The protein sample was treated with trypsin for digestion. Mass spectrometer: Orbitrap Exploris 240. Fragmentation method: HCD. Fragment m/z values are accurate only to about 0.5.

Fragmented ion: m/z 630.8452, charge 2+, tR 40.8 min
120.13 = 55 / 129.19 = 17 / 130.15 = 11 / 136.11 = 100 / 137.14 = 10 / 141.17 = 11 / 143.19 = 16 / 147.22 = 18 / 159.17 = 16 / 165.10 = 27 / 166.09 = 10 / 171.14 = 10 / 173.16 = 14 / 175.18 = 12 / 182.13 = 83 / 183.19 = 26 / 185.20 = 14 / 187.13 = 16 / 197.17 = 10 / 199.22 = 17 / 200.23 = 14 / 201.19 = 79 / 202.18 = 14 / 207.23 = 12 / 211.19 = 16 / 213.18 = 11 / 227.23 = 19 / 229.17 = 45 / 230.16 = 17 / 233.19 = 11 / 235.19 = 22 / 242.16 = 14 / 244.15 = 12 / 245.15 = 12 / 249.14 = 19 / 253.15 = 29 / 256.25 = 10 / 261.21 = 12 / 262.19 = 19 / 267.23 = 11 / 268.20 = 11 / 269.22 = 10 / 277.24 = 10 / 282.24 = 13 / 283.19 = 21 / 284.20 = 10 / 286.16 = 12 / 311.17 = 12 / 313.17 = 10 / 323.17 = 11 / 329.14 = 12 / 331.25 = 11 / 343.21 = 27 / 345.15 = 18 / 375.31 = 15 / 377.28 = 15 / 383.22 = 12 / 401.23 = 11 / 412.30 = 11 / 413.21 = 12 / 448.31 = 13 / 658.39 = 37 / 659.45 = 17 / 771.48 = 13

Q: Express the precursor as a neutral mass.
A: With 1.00728 as the proton mass, (m/z − 1.00728) × 2 = 1259.676 Da.

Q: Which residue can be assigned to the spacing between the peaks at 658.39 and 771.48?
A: The residue mass of leucine or isoleucine (L/I) is 113.08, which matches the gap of 113.09.

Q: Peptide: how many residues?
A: Length: 11 residues.

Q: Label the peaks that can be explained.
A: {"y1": 147.22, "y3": 377.28, "y4": 448.31, "y6": 658.39, "y7": 771.48, "b2": 229.17, "b3": 343.21, "y1-H2O": 129.19, "b2-H2O": 211.19, "a2": 201.19, "Imm-F": 120.13, "y6 M+1": 659.45}

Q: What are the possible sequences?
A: DINFIPLATEK - 0.99

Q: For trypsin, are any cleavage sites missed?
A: None present.

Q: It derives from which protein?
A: Uncharacterized protein LOC725171 (725171, A0A7M7LRI7), residues 124 to 134.